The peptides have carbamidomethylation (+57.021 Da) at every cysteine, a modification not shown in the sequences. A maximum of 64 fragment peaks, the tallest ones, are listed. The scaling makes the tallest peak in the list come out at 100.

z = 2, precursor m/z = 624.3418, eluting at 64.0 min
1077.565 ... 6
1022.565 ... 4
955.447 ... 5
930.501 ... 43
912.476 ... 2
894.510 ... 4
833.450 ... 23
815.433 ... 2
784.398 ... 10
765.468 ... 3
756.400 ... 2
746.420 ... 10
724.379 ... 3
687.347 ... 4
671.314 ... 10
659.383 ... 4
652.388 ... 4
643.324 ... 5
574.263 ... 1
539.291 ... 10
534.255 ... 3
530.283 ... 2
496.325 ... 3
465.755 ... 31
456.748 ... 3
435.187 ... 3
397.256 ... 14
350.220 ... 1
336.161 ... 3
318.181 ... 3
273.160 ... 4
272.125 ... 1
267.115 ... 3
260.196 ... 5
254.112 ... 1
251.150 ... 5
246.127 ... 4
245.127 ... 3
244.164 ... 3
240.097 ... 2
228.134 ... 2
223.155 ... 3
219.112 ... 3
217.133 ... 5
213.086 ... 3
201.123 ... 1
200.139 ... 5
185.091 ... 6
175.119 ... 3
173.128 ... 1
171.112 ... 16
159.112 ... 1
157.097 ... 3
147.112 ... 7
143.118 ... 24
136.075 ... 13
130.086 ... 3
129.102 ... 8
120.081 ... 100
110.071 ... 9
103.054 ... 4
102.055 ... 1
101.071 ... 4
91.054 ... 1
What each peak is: y1 +K at 147.112; y2 +L at 260.196; y3 +H at 397.256; y4 +V at 496.325; y5 +Y at 659.383; y6 +S at 746.420; y7 +S at 833.450; y8 +P at 930.501; y8 2+ at 465.755; y9 +F at 1077.565; y9 2+ at 539.291; b2 +GI at 171.112; b3 +F at 318.181; y1-H2O at 129.102; y1-NH3 at 130.086; y7-H2O at 815.433; y8-H2O 2+ at 456.748; y9-H2O 2+ at 530.283; a2 at 143.118; int(PS-CO) at 157.097; int(PS) at 185.091; int(FP-CO) at 217.133; int(HL-CO) at 223.155; int(FP) at 245.127; int(HL) at 251.150; int(PSS-H2O) at 254.112; int(PSS) at 272.125; int(VHL) at 350.220; int(PSSY) at 435.187; int(PSSYV) at 534.255; int(PSSYVH) at 671.314; H immonium at 110.071; F immonium at 120.081; Y immonium at 136.075
Assignment: GIFPSSYVHLK (secure, 99%)
PTMs: none | Calculated mass: 1246.6710 Da | Explained intensity: 80% | Bond coverage: 9 of 10 | Neutral mass: 1246.669 Da

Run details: The sample was taken from Homo sapiens. The protease here was trypsin. Tandem mass spectra were obtained by HCD.